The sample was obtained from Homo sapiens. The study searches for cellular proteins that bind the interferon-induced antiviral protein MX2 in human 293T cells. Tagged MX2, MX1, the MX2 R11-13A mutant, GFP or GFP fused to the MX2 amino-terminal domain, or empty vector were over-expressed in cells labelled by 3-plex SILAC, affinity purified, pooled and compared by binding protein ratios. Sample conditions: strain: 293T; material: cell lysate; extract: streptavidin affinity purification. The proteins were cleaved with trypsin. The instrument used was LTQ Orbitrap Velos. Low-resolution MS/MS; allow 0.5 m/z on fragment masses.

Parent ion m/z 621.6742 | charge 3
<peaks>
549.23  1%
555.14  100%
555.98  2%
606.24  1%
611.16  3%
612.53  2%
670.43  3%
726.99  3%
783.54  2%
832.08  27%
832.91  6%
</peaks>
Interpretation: SLPLLENQIK[Carbamidomethyl]ETHQR (prob. 0.15); SLPLLENQIKETH[Carbamidomethyl]QR (prob. 0.15); SLPLLE[Carbamidomethyl]NQIKETHQR (prob. 0.05); SLPLLENQIKE[Carbamidomethyl]THQR (prob. 0.05)
Peak labels, assuming the first:
555.14  y13^3
726.99  y11^2
832.08  y13^2